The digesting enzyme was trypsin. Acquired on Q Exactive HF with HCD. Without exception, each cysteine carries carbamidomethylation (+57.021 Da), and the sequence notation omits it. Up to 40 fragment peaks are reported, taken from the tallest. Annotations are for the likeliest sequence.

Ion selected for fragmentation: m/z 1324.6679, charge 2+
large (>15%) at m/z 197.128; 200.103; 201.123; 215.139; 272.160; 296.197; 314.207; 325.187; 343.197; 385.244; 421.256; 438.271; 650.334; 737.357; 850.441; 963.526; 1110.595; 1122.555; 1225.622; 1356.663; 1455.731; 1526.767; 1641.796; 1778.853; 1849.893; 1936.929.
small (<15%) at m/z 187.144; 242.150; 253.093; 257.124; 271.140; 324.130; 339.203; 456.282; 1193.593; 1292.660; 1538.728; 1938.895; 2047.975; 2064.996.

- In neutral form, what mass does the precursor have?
  It is 2647.321 Da, since (m/z − 1.00728) × 2 gives that value.

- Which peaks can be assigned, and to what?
  y3	421.256
y7	737.357
y8	850.441
y9	963.526
y10	1110.595
y11	1225.622
y12	1356.663
y13	1455.731
y14	1526.767
y15	1641.796
y16	1778.853
y17	1849.893
y18	1936.929
y19	2064.996
b2	215.139
b3	314.207
b4	385.244
b5	456.282
b11	1122.555
b12	1193.593
b13	1292.660
b15	1538.728
b2-H2O	197.128
b3-H2O	296.197
b5-H2O	438.271
a2	187.144
internal AQ	200.103
internal TV	201.123
internal VAA	242.150
internal HD	253.093
internal QQ	257.124
internal AAQ	271.140
internal TVA	272.160
internal AHD	324.130
internal TVAA	343.197

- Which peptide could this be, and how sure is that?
  ITVAAQQSAHDAVMDFILSGGDFVR - high

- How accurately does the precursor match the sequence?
  The m/z should be 1324.6605 in theory, so the error is +5.6 ppm.